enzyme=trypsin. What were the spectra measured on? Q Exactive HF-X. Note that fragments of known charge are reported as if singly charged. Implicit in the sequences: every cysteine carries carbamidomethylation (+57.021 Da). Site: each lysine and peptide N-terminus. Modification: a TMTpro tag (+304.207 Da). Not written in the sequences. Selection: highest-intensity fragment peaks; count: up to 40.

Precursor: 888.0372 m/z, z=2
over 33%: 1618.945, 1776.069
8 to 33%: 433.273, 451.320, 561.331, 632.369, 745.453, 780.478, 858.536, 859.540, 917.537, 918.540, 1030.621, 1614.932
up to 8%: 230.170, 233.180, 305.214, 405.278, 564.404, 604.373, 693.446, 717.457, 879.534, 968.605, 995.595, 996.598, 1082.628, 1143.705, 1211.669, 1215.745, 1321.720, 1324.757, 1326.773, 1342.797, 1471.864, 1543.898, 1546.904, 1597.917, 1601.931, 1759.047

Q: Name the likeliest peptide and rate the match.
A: {"QQAILHSELK": "99%"}

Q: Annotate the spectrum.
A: b4 at 745.453, y4 at 780.478, b3 at 632.369, y6 at 1030.621, y1 at 451.320, b1 at 433.273, b5 at 858.536, b2 at 561.331, y5 at 917.537, y2 at 564.404, b8 at 1211.669, b9 at 1324.757, y7 at 1143.705, tag ion at 305.214, y3 at 693.446, a4 at 717.457, b6 at 995.595, b7 at 1082.628, y9 at 1342.797, a3 at 604.373, a1 at 405.278